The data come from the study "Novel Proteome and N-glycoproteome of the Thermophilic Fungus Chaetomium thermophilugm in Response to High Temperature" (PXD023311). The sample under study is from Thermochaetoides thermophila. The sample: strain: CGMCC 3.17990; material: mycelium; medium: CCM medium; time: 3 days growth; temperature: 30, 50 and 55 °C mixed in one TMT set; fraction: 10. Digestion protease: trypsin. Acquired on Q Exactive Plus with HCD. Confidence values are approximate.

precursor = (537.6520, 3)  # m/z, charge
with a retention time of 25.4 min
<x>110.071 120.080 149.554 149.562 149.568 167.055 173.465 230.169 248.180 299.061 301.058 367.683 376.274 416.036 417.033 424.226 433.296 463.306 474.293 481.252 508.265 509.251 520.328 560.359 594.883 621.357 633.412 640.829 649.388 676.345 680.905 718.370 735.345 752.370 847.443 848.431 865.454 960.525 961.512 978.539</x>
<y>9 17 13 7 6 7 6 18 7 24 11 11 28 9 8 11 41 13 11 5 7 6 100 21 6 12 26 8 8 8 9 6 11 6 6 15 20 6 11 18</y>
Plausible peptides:
1. QLFHPELLISGK[TMT6plex] (high)
PTMs: a TMT 6/10/11-plex tag on K12
Calculated monoisotopic mass: 1609.9395 Da
Bonds covered: 6 of 11
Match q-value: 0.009
From protein: Tubulin alpha chain (CTHT_0073290, G0SHT4)
Protein's organism: Chaetomium thermophilum
Observed mass: 1609.934 Da
Residues the ladder does not order: Q1-E6
Peak identities: 110.071 (imm H); 120.080 (imm F); 230.169 (intact tag); 367.683 (b6-H2O^2); 376.274 (y1); 424.226 (b7-H2O^2); 433.296 (y2); 508.265 (b4-H2O); 509.251 (b4-NH3); 520.328 (y3); 633.412 (y4); 735.345 (b6-NH3); 752.370 (b6); 847.443 (b7-H2O); 848.431 (b7-NH3); 865.454 (b7); 960.525 (b8-H2O); 961.512 (b8-NH3); 978.539 (b8)